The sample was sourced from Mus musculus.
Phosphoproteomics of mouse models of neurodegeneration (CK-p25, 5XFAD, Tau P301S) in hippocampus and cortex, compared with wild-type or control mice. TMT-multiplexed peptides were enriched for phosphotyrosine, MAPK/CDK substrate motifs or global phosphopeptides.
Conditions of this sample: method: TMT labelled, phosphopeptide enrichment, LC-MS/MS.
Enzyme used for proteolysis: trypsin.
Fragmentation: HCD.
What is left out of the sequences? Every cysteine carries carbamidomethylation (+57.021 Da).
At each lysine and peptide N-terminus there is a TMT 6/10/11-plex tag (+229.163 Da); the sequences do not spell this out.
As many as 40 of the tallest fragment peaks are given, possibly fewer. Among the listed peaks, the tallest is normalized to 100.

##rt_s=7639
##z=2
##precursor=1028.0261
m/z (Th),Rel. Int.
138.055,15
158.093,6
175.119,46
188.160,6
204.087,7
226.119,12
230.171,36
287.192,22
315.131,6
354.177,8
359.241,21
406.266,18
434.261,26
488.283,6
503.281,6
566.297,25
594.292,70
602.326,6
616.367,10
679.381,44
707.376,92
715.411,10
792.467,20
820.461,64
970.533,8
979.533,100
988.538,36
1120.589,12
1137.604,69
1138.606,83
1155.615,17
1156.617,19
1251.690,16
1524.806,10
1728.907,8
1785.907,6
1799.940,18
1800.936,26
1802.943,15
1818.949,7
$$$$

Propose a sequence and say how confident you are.
GFCLIPQQS[Phospho]INEAIR (99%)

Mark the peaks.
707.376 b4 | 1138.606 y10-H3PO4 M+1 | 594.292 b3 | 1137.604 y10-H3PO4 | 820.461 b5 | 175.119 y1 | 679.381 a4 | 230.171 whole tag | 434.261 b2 | 566.297 a3 | 287.192 b1 | 359.241 y3 | 792.467 a5 | 1156.617 b8-H2O M+1 | 406.266 a2 | 1155.615 b8-H2O | 226.119 internal-PQ | 715.411 y6 | 354.177 internal-PQQ | 315.131 internal-NEA | 488.283 y4 | 602.326 y5 | 158.093 y1-NH3

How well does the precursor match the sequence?
+7.5 ppm, based on a calculated m/z of 1028.0184.